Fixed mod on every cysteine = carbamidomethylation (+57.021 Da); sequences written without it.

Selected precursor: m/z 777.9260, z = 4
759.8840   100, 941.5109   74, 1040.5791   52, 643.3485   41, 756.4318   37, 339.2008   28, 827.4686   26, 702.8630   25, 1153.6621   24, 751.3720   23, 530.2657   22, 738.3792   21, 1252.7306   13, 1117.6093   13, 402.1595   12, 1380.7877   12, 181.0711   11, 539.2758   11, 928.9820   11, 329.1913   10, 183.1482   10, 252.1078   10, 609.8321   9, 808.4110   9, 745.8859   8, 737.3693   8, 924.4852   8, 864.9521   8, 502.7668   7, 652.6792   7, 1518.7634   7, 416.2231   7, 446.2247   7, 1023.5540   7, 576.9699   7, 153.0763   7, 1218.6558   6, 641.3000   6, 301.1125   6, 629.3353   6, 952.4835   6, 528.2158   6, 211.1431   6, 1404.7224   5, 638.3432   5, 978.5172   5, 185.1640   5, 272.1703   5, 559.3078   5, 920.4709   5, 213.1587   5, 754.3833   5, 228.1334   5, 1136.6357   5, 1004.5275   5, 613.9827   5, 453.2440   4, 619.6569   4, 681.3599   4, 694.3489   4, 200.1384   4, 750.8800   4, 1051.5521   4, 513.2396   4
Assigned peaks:
272.1703 y2 +PR
329.1913 y3 +G
416.2231 y4 +S
530.2657 y5 +N
643.3485 y6 +I
756.4318 y7 +I
827.4686 y8 +A
941.5109 y9 +N
1040.5791 y10 +V
1153.6621 y11 +L
1252.7306 y12 +V
1380.7877 y13 +Q
181.0711 b1 +(+43.01)-H
252.1078 b2 +A
528.2158 b4 +FE
641.3000 b5 +I
754.3833 b6 +I
446.2247 b7++ +H
1004.5275 b8 +L
502.7668 b8++
1117.6093 b9 +L
559.3078 b9++
1218.6558 b10 +T
609.8321 b10++
638.3432 b11++ +G
1404.7224 b12 +E
702.8630 b12++
1518.7634 b13 +N
759.8840 b13++
808.4110 b14++ +P
539.2758 b14+++
864.9521 b15++ +L
576.9699 b15+++
928.9820 b16++ +Q
619.6569 b16+++
978.5172 b17++ +V
652.6792 b17+++
513.2396 y5-NH3
924.4852 y9-NH3
1023.5540 y10-NH3
1136.6357 y11-NH3
629.3353 b11-H2O++
750.8800 b13-H2O++
751.3720 b13-NH3++
920.4709 b16-NH3++
153.0763 a1
183.1482 int. PL-CO
185.1640 int. VL-CO
200.1384 int. QV-CO
211.1431 int. PL
213.1587 int. VL
228.1334 int. QV
301.1125 int. GEN
339.2008 int. PLQ
402.1595 int. TGEN
453.2440 int. NPLQ
Plausible peptides:
- (+43.01)-HAFEIIHLLTGENPLQVLVNAIINSGPR, probability 99%
Modified residues: carbamylation on the N-terminus | Chemical formula: C140H226N40O40 | Monoisotopic mass: 3107.6880 Da | Precursor mass error: -4.2 ppm | Bonds covered: 25 of 27 | Source protein: Small ribosomal subunit protein uS7 (RPS5, P46782) | Precursor neutral mass: 3107.675 Da | Order not shown by the fragments: F3-E4, P27-R28

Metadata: Taxonomy: Homo sapiens. Sample details: run type: fraction series; strain: HEK293; material: cells; dose: 1 mg peptide; fraction: 03. Digestion was done with trypsin. Fragmentation | HCD.